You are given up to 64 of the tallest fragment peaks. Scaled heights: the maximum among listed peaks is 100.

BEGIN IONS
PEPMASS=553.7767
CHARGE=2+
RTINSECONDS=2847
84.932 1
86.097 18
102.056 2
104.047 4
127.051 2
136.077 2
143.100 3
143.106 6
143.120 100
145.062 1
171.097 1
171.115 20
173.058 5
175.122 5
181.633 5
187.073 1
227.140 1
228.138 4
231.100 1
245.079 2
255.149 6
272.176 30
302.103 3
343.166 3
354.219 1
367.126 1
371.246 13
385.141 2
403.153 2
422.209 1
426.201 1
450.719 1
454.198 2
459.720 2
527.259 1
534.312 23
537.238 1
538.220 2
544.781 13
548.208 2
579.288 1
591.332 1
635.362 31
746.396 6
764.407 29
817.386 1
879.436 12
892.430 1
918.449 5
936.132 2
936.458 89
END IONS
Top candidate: GIGDETYVPR
How sure: 99%
Runners-up: none
Formula: C48H75N13O17; Precursor mass error: -1.4 ppm; Share of listed intensity explained: 91%; Bond coverage: 8 of 9; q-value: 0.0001; Neutral mass: 1105.539 Da
Labelled peaks: immonium L/I 86.097 | immonium E 102.056 | immonium Y 136.077 | a2 143.120 | internal GD-CO 145.062 | b2 171.115 | internal GD 173.058 | y1 175.122 | b3 228.138 | internal ET 231.100 | internal DE 245.079 | y2-NH3 255.149 | y2 272.176 | internal GDE 302.103 | b4 343.166 | y3-NH3 354.219 | y3 371.246 | internal GDET 403.153 | b5-H2O 454.198 | y4 534.312 | prec-H2O++ 544.781 | y5 635.362 | y6-H2O 746.396 | y6 764.407 | b8-H2O 817.386 | y7 879.436 | y8-H2O 918.449 | y8 936.458

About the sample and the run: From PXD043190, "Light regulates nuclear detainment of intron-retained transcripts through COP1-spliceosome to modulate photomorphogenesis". The biological source of the sample is Arabidopsis thaliana. Sample conditions: genotype: DCS1 overexpression (YFP tag); treatment: immunoprecipitation bait DCS1 (YFP tag). The digesting enzyme was trypsin. Spectra were recorded on Orbitrap Fusion using HCD fragmentation.